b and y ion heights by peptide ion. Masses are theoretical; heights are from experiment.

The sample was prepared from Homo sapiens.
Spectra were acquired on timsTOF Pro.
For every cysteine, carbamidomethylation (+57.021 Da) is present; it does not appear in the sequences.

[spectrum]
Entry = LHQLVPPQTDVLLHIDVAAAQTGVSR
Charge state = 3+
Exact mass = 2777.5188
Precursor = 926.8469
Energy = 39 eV
mz  rel. int.  Ion
251.150  328  b2
379.209  379  b3
492.293  465  b4
591.361  495  b5
662.852  404  y13++
719.394  247  y14++
727.922  541  b13++
785.467  384  b7
789.421  298  y8
825.470  399  y16++
852.993  354  b15++
860.458  556  y9
959.527  348  y10
995.560  1000  b18++
1046.063  348  y20++
1074.554  268  y11
1094.590  924  y21++
1129.600  424  b10
1144.124  399  y22++
1187.638  252  y12
1200.666  106  y23++
1264.695  308  y24++
1324.697  344  y13

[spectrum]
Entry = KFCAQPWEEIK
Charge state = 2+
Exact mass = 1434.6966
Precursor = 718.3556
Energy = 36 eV
mz  rel. int.  Ion
260.197  83  y2
518.282  514  y4
635.297  1000  b5
801.414  853  y6
929.473  220  y7
1000.510  266  y8
1176.514  596  b9
1289.598  587  b10
1307.609  826  y10

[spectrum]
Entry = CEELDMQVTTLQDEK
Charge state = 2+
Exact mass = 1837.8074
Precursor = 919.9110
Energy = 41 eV
mz  rel. int.  Ion
290.081  1000  b2
419.123  917  b3
519.241  689  y4
532.207  508  b4
733.373  591  y6
778.275  364  b6
834.420  705  y7
906.333  242  b7
933.489  667  y8
1005.402  159  b8
1061.547  379  y9
1307.615  326  y11

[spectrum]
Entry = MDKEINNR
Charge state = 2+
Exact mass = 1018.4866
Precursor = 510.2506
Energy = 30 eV
mz  rel. int.  Ion
403.205  249  y3
504.212  408  b4
516.289  1000  y4
645.331  318  y5
773.426  353  y6
888.453  343  y7

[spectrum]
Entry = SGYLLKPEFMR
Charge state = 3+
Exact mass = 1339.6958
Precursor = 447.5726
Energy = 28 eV
mz  rel. int.  Ion
306.159  640  y2
453.228  1000  y3
582.270  410  y4
679.323  304  y5
807.418  596  y6
920.502  441  y7

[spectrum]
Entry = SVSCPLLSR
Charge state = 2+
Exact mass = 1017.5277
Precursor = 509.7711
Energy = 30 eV
mz  rel. int.  Ion
375.235  304  y3
488.319  98  y4
531.223  286  b5
585.372  1000  y5
745.403  173  y6
832.435  560  y7
931.503  376  y8

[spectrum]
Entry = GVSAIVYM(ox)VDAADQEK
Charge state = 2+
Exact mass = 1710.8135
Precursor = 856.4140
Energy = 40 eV
mz  rel. int.  Ion
315.166  683  b4
428.250  738  b5
519.241  389  y4
527.319  619  b6
590.278  651  y5
661.315  524  y6
776.342  1000  y7
837.417  746  b8
875.411  667  y8
936.486  373  b9
1022.446  508  y9
1051.513  333  b10
1185.509  71  y10
1193.587  238  b12
1284.578  452  y11

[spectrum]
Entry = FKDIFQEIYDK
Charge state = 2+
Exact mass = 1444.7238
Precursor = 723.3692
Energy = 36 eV
mz  rel. int.  Ion
262.140  141  y2
276.171  379  b2
391.198  1000  b3
425.203  324  y3
504.282  231  b4
538.287  275  y4
651.350  289  b5
667.330  489  y5
779.409  214  b6
795.388  515  y6
908.451  211  b7
942.457  813  y7
1021.535  397  b8
1055.541  547  y8
1170.568  932  y9
1184.599  56  b9
1298.663  105  y10
1299.626  51  b10

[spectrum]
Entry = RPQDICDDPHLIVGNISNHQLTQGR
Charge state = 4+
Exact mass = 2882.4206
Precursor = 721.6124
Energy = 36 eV
mz  rel. int.  Ion
420.228  379  y7++
443.198  562  b7++
461.247  421  y4
520.765  1000  y9++
549.238  550  b9++
574.331  383  y5
617.767  542  b10++
634.329  421  y11++
662.839  600  y12++
674.309  442  b11++
702.389  479  y6
712.374  650  y13++
730.851  321  b12++
768.916  342  y14++
770.361  213  b6
780.385  363  b13++
825.458  554  y15++
839.448  288  y7
865.918  279  b15++
885.388  354  b7
893.987  500  y16++
922.460  325  b16++
953.491  213  y8
965.976  158  b17++
1000.415  267  b8
1022.997  321  b18++
1040.523  200  y9
1057.541  337  y19++
1097.468  271  b9
1267.650  342  y11
1324.672  321  y12
1347.611  38  b11

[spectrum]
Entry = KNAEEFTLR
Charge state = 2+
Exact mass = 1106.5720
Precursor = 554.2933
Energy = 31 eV
mz  rel. int.  Ion
288.203  592  y2
389.251  586  y3
536.319  486  y4
572.267  486  b5
665.362  330  y5
794.404  615  y6
820.384  117  b7
865.441  648  y7
979.484  1000  y8

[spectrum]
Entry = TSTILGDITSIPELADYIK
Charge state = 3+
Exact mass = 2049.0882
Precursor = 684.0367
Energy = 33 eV
mz  rel. int.  Ion
290.135  891  b3
403.219  237  b4
474.755  1000  y8++
516.303  513  b5
538.287  314  y4
573.324  506  b6
688.351  930  b7
722.408  667  y6
851.451  301  y7
948.504  539  y8
989.515  269  b10
1061.588  308  y9
1148.620  199  y10
1249.667  58  y11

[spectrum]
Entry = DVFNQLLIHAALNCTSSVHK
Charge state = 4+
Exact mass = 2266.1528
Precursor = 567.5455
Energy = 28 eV
mz  rel. int.  Ion
284.172  120  y2
383.240  397  y3
409.695  440  y7++
470.272  249  y4
523.258  359  y9++
557.304  297  y5
611.833  445  b11++
658.352  521  y6
662.825  416  y12++
719.367  555  y13++
775.909  1000  y14++
818.383  297  y7
832.451  349  y15++
953.502  842  y17++

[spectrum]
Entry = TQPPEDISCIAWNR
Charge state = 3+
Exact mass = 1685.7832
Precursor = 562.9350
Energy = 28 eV
mz  rel. int.  Ion
289.162  397  y2
510.258  262  y8++
546.278  674  y4
553.262  560  b5
659.362  149  y5
668.289  468  b6
680.819  780  y11++
729.346  752  y12++
781.373  475  b7
819.393  1000  y6
906.425  447  y7
1263.579  922  y10